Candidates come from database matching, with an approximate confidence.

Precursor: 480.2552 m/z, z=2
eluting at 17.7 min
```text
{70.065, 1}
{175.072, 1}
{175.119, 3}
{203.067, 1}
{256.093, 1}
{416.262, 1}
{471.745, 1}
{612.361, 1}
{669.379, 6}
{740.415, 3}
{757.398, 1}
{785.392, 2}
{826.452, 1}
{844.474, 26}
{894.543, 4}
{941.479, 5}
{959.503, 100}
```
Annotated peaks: 175.072 a2, 175.119 y1, 203.067 b2, 256.093 b3-H2O, 416.262 y4, 471.745 parent-NH3^2, 612.361 y6-NH3, 669.379 y7-NH3, 740.415 y8-NH3, 757.398 a9, 785.392 b9, 844.474 y9, 959.503 parent
Possible identities:
1. DSAGGRAGLR, probability 90%
Mods: none
Formula: C37H66N16O14
Precursor error: +1.5 ppm
Intensity explained: 92%
Protein match: UPF0489 protein C5orf22 (C5orf22, Q49AR2)
Location: 3-12
Order not shown by the fragments: A3-R6, A7-L9

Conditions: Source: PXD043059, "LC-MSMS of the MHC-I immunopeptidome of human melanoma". This one is from Homo sapiens. Recorded for this sample: extract: MHC class I immunoprecipitated peptides. Proteolytic digestion was not part of the sample preparation. Acquired on orbitrap.